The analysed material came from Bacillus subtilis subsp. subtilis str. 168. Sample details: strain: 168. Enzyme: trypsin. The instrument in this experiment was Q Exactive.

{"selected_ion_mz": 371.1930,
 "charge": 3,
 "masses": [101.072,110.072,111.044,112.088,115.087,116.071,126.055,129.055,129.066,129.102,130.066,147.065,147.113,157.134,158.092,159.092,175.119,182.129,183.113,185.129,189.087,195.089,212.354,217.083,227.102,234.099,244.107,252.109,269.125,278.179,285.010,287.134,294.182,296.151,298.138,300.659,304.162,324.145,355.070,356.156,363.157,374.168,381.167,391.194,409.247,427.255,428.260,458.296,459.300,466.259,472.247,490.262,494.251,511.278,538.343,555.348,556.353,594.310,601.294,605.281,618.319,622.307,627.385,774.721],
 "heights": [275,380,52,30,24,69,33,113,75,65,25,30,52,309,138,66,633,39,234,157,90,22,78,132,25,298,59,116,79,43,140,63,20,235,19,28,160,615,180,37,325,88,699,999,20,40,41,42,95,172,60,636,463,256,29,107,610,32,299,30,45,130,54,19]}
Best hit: HWGLQVSER
Estimated probability: 0.99
Formula: C49H74N16O14 | Calculated mass: 1110.5570 Da | Cleavages seen: 7 of 8 | Stretches of unproven order: H1-W2
What each peak is: 175.119 [y1], 304.162 [y2], 391.194 [y3], 490.262 [y4], 618.319 [y5], 324.145 [b2], 381.167 [b3], 494.251 [b4], 622.307 [b5], 158.092 [y1-NH3], 287.134 [y2-NH3], 374.168 [y3-NH3], 472.247 [y4-H2O], 601.294 [y5-NH3], 300.659 [y5-H2O^2], 363.157 [b3-H2O], 605.281 [b5-NH3], 296.151 [a2], 466.259 [a4], 189.087 [internal-SE-CO], 217.083 [internal-SE], 244.107 [internal-WG], 101.072 [imm. Q], 110.072 [imm. H], 112.088 [imm. R-NH3], 159.092 [imm. W]